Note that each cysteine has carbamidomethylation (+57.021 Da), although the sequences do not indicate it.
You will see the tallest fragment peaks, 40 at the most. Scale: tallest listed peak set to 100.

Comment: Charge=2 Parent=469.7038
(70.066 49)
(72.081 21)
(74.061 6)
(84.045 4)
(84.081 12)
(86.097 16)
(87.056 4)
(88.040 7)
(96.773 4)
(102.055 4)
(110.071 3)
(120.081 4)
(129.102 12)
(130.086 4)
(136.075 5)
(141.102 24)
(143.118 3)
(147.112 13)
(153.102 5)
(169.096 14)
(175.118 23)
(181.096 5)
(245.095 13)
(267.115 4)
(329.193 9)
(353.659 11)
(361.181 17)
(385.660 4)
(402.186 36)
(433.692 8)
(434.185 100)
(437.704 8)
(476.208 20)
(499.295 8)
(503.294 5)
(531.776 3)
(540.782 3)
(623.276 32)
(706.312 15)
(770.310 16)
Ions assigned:
m/z 70.066: imm(P)
m/z 88.040: imm(D)
m/z 120.081: imm(F)
m/z 141.102: a2
m/z 169.096: b2
m/z 175.118: y1
m/z 245.095: internal PM(+15.99)
m/z 353.659: y6-CH4SO 2+
m/z 361.181: y3
m/z 385.660: y6 2+
m/z 402.186: y7-CH4SO 2+
m/z 434.185: y7 2+
m/z 437.704: prec-CH4SO 2+
m/z 476.208: y4
m/z 623.276: y5
m/z 706.312: y6-CH4SO
m/z 770.310: y6
Potential peptides:
- APM(+15.99)FN(+0.98)ADR	high, 99%
Calculated monoisotopic mass: 937.3964 Da; Mass error: -3.5 ppm; Neutral mass: 937.393 Da; Order not fixed by the main ion series: A6-D7

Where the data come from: Experimental condition: organism: Synechococcus; treatment: cyanophage infection. Digestion was done with trypsin. Precursors were fragmented using HCD; instrument: Q Exactive.